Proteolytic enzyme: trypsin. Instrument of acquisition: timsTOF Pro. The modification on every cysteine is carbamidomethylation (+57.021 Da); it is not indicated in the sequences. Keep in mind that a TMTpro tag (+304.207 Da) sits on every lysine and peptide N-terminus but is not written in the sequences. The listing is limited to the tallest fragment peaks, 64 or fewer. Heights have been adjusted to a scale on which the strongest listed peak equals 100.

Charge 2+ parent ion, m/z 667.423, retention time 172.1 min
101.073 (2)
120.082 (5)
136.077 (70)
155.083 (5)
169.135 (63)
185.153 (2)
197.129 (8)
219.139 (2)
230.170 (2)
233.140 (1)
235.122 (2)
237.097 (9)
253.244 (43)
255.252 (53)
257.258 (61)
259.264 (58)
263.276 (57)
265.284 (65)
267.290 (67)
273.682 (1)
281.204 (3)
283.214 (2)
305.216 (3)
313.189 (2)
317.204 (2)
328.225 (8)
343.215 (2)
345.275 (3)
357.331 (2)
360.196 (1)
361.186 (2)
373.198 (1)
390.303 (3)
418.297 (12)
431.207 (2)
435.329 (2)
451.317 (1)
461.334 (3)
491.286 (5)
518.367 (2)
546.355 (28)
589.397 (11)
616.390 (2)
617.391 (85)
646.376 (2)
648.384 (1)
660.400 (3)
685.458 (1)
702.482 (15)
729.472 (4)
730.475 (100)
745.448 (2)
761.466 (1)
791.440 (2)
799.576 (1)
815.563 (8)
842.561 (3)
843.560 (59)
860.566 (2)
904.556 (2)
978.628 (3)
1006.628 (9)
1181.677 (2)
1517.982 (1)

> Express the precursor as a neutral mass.
A neutral mass of 1332.831 Da follows from (m/z − 1.00728) × 2.

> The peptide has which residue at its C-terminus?
Leucine or isoleucine, L/I.

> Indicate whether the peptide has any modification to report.
No.

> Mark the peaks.
* 136.08 = Imm-Y
* 305.22 = tag ion
* 328.23 = y3
* 390.30 = a1
* 418.30 = b1
* 491.29 = y4
* 518.37 = a2
* 546.36 = b2
* 589.40 = a3
* 617.39 = b3
* 702.48 = a4
* 730.48 = b4
* 815.56 = a5
* 843.56 = b5
* 978.63 = a6
* 1006.63 = b6

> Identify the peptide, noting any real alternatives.
LQALIYPVL
ID confidence: confident

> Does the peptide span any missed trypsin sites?
None were missed.

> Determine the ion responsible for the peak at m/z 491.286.
Peak m/z 491.286 -> y4: the last 4 residues (YPVL), charge 1+.